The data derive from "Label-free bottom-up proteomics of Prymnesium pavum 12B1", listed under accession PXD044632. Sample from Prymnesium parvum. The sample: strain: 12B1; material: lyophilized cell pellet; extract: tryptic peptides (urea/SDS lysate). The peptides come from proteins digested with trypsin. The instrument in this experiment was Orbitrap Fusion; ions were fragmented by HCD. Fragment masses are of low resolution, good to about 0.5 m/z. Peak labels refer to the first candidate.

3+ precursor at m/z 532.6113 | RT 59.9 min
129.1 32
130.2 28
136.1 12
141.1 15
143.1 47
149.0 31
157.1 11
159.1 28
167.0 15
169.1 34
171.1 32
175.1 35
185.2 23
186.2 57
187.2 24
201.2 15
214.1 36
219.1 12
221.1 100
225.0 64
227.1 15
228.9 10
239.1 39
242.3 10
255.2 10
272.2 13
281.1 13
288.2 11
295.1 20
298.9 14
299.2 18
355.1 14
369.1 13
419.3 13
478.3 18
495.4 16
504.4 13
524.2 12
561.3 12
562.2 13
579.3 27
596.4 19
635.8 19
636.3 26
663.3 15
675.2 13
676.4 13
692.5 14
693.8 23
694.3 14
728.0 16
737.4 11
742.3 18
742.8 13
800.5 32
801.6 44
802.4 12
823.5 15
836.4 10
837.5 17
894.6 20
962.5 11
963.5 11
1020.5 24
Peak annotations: {"175.1": "y1", "579.3": "y5", "737.4": "y7", "962.5": "y9", "635.8": "y12++", "143.1": "b2", "214.1": "b3", "157.1": "y1-H2O", "561.3": "y5-H2O", "562.2": "y5-NH3", "186.2": "a3", "299.2": "y3-H2O or a4"}
Putative IDs: {"AAALLHGPQSADFAAR": "probable, 90%"}
Chemical formula: C70H110N22O21 | Error: -6.0 ppm | Share of listed intensity explained: 21% | Bond coverage: 7 of 15 | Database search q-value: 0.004 | From protein: Maf-like protein (AB1Y20_017406, A0AB34JM20) | Neutral mass: 1594.812 Da | Order not fixed by the main ion series: L5-G7, P8-Q9, S10-A11, D12-A15